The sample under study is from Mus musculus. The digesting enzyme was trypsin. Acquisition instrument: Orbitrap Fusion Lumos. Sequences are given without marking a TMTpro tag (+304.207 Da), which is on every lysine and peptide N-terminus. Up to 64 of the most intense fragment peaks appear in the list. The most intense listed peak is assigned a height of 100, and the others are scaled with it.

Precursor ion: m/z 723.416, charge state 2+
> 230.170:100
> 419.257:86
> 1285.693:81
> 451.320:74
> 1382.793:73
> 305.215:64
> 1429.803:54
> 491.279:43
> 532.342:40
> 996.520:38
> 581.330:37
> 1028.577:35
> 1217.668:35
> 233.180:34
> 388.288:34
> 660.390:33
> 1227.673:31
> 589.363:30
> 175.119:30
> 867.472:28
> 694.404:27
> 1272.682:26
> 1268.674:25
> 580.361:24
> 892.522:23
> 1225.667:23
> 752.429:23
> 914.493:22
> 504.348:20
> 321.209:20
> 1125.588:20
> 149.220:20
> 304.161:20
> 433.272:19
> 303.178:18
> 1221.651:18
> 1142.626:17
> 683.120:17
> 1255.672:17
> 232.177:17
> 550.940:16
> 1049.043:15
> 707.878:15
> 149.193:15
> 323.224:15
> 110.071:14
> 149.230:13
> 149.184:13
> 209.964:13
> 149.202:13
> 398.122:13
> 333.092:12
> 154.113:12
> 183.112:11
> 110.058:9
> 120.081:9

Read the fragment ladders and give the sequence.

The neutral mass of the precursor (m/z 723.416, 2+) is 1444.817 Da.

y series, reading in from the C-terminus, initial value water plus a proton (19.018):
y1 451.320: +432.302 = K(+304.21)
y2 580.361: +129.041 = E
y3 694.404: +114.043 = N
y5 914.493: +220.089 = a gap (could be G + Y, in either order)
Step from the final y ion to the whole peptide (MH+): 531.33 = a gap (could be A + R, or L/I + N, or Q + V, after taking off the terminal +304.21, in either order)

b series read N-terminus first; origin at a proton (1.007):
b1 419.257: +418.250 = N with the terminal +304.21
b2 532.342: +113.085 = L/I
b3 589.363: +57.021 = G
b4 752.429: +163.066 = Y
What is left from the last b ion to MH+ less water: 675.39 = an unresolved gap

The sequence assigned to this spectrum is NLGYNEK, and its computed mass is 1444.817 Da. The masses do not tell L from I, so that choice is not read from the ladders.

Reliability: near certain, 98%
Ions assigned: 305.215 cleaved tag; 419.257 b1; 451.320 y1; 504.348 a2; 532.342 b2; 580.361 y2; 589.363 b3; 694.404 y3; 752.429 b4; 914.493 y5